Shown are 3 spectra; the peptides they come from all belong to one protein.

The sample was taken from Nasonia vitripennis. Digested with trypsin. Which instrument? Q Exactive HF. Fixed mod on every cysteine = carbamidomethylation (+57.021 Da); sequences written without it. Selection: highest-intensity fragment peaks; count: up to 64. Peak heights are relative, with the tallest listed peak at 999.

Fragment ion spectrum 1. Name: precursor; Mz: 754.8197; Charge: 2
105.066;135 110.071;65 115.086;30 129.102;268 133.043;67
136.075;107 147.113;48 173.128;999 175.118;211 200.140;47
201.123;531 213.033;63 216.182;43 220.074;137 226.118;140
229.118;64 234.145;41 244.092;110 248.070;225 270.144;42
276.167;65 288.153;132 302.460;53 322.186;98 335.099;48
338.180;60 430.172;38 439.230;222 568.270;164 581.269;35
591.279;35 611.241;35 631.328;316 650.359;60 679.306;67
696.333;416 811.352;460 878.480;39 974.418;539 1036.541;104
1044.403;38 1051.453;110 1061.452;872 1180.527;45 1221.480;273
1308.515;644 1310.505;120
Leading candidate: SLSCSYDQETYR (firm)
Fragment ions:
133.04 → imm. C(cam)
136.08 → imm. Y
173.13 → a2
175.12 → y1
201.12 → b2
220.07 → internal SC-CO
244.09 → internal DQ
248.07 → internal SC
270.14 → b3-H2O
288.15 → b3
335.10 → internal SCS
338.18 → y2
430.17 → b4-H2O
439.23 → y3
568.27 → y4
611.24 → y9^2
679.31 → y5-NH3
696.33 → y5
811.35 → y6
974.42 → y7
1061.45 → y8
1221.48 → y9
1308.52 → y10

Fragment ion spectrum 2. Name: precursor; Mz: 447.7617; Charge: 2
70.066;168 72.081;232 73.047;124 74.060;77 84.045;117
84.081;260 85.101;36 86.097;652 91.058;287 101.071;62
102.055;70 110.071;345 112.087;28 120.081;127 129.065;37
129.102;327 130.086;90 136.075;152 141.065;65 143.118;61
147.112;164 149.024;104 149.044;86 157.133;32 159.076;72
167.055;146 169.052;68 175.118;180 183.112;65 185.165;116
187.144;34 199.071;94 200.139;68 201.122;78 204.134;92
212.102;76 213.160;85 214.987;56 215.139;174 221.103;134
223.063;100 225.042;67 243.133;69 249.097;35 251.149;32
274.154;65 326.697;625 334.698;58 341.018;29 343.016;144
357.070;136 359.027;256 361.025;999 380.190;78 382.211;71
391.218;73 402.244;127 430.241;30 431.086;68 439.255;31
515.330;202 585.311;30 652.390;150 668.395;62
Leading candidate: LEHLNIR (firm)
Fragment ions:
84.05 → imm. E-H2O
86.10 → imm. L/I
102.06 → imm. E
110.07 → imm. H
112.09 → imm. R-NH3
175.12 → y1
215.14 → a2
243.13 → b2
326.70 → y5^2
380.19 → b3
382.21 → y6-H2O^2
391.22 → y6^2
402.24 → y3
515.33 → y4
652.39 → y5

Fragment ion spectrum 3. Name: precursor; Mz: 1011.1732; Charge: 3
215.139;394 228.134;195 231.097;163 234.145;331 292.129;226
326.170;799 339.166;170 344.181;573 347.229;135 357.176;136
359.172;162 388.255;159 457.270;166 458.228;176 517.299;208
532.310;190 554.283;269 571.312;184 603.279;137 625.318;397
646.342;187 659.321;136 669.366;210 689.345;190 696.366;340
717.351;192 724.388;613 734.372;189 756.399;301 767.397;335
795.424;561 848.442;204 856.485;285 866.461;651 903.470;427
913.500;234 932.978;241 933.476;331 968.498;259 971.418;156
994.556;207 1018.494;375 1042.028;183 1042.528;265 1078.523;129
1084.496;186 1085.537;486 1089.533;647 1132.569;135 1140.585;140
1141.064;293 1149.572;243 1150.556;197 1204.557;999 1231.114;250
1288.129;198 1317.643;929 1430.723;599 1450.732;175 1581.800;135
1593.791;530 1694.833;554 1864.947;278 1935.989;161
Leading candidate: LTELNYQSFAGLTYLLDADFSHNAISK (firm)
Fragment ions:
215.14 → b2
228.13 → internal LN
231.10 → internal TE
234.15 → y2
292.13 → internal YQ
326.17 → b3-H2O
339.17 → internal ELN-H2O
344.18 → b3
347.23 → y3
357.18 → internal ELN
457.27 → b4
458.23 → internal TELN
532.31 → y5
554.28 → b5-NH3
571.31 → b5
659.32 → y12^2
669.37 → y6
717.35 → b6-NH3
734.37 → b6
756.40 → y7
903.47 → y8
932.98 → y17^2
933.48 → y17^2+i
968.50 → y18^2
1018.49 → y9
1042.03 → y19^2
1042.53 → y19^2+i
1078.52 → b9-H2O
1085.54 → y20^2
1089.53 → y10
1141.06 → y21-NH3^2
1149.57 → y21^2
1204.56 → y11
1231.11 → y22^2
1288.13 → y23^2
1317.64 → y12
1430.72 → y13
1593.79 → y14
1694.83 → y15
1864.95 → y17
1935.99 → y18

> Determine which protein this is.
Uncharacterized protein (A0A7M7QQB5).

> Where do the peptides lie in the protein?
LTELNYQSFAGLTYLLDADFSHNAISK (112-138), LEHLNIR (270-276), SLSCSYDQETYR (642-653).

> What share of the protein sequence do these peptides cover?
7%, that is 46 of 694 residues.